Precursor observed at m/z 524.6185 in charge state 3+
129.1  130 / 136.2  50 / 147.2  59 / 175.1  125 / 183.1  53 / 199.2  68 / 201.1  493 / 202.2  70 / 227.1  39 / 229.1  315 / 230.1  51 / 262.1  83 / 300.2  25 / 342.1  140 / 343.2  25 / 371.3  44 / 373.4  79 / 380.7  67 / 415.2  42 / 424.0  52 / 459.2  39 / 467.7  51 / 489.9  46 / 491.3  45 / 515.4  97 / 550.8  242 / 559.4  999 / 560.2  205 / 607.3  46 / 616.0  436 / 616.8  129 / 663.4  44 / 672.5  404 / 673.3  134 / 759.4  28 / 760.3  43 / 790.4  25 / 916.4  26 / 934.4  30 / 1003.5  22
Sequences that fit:
1. DLLLPSSEEEKRR - 99%
Formula: C66H114N20O24
Calculated monoisotopic mass: 1570.8315 Da
Matched intensity: 61%
Bond coverage: 6 of 12
Precursor neutral mass: 1570.834 Da
Residues the ladder does not order: D1-L2, P5-S7, K11-R12
Annotation:
mz,ion
559.4,y9++
201.1,a2
616.0,y10++
672.5,y11++
229.1,b2
342.1,b3
175.1,y1
424.0,y6++
663.4,y11-H2O++
459.2,y3
916.4,y7-NH3
1003.5,y8-NH3

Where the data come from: The sample derives from Xenopus laevis. Digestion protease: trypsin. How were the spectra acquired? On Orbitrap Fusion, using HCD. Expect fragment mass errors of up to 0.5 m/z.